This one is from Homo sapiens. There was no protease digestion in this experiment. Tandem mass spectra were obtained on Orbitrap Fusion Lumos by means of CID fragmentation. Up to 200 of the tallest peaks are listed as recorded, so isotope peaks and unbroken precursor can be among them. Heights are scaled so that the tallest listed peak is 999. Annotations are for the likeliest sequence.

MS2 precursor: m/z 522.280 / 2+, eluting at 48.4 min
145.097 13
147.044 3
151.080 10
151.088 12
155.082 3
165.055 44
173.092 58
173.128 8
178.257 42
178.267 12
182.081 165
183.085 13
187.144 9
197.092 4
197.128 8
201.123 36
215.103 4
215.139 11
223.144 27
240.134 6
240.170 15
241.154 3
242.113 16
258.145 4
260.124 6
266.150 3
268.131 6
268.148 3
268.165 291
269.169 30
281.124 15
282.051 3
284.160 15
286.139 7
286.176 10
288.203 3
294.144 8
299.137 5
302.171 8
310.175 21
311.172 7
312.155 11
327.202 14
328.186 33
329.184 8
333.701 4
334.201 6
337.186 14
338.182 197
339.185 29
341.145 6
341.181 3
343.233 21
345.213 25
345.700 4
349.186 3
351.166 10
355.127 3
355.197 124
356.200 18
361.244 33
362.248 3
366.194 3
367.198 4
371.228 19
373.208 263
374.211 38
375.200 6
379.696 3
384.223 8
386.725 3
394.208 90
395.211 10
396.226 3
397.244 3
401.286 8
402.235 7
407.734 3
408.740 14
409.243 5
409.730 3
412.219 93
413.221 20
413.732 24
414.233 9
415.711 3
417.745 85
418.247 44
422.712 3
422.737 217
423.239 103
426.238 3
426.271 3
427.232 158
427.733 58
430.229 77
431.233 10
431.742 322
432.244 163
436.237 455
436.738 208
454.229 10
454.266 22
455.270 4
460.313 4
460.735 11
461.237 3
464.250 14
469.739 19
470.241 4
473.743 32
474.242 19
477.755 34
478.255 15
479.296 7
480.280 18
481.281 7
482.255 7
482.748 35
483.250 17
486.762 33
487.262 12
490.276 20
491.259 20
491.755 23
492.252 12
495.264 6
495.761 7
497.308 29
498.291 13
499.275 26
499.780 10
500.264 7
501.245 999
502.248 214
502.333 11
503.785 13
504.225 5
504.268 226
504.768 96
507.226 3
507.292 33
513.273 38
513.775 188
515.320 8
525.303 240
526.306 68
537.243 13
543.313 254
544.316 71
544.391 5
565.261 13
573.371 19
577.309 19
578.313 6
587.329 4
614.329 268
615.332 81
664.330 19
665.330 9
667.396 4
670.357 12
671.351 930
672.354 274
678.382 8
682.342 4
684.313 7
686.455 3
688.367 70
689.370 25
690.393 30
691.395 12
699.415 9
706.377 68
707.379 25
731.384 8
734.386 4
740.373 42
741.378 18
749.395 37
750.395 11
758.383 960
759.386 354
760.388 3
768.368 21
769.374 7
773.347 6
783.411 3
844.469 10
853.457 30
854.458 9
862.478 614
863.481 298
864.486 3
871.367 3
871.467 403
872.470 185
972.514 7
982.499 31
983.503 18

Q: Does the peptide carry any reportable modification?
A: The answer is no.

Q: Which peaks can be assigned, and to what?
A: 182.08 y1; 338.18 y2; 501.25 y3; 614.33 y4; 671.35 y5; 758.38 y6; 379.70 y6^2; 871.47 y7; 436.24 y7^2; 972.51 y8; 486.76 y8^2; 173.09 b2; 286.18 b3; 373.21 b4; 430.23 b5; 543.31 b6; 706.38 b7; 862.48 b8; 431.74 b8^2; 740.37 y6-H2O; 853.46 y7-H2O; 427.23 y7-H2O^2; 477.76 y8-H2O^2; 155.08 b2-H2O; 268.17 b3-H2O; 355.20 b4-H2O; 412.22 b5-H2O; 525.30 b6-H2O; 688.37 b7-H2O; 844.47 b8-H2O; 422.74 b8-H2O^2; 145.10 a2; 345.21 a4; 402.24 a5; 515.32 a6; 678.38 a7; 513.27 parent-H2O^2; 173.13 LS-CO internal; 187.14 TL-CO internal; 197.13 TL-H2O internal; 201.12 LS internal; 215.14 TL internal; 240.13 LSG-H2O internal; 258.15 LSG internal; 284.16 TLS-H2O internal; 302.17 TLS internal; 371.23 LSGI internal; 490.28 GIYR internal; 183.09 y1+i; 269.17 b3-H2O+i; 339.19 y2+i; 356.20 b4-H2O+i; 374.21 b4+i; 413.22 b5-H2O+i; 423.24 b8-H2O^2+i; 427.73 y7-H2O^2+i; 431.23 b5+i; 432.24 b8^2+i; 436.74 y7^2+i; 478.26 y8-H2O^2+i; 487.26 y8^2+i; 502.25 y3+i; 526.31 b6-H2O+i; 544.32 b6+i; 615.33 y4+i; 672.35 y5+i; 689.37 b7-H2O+i; 707.38 b7+i; 741.38 y6-H2O+i; 759.39 y6+i; 760.39 y6+2i; 854.46 y7-H2O+i; 863.48 b8+i; 864.49 b8+2i; 872.47 y7+i

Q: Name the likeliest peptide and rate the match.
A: ATLSGIYRY 0.99

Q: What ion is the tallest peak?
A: At m/z 501.245 the ion is y3, which denotes the last 3 residues (YRY), charge 1+.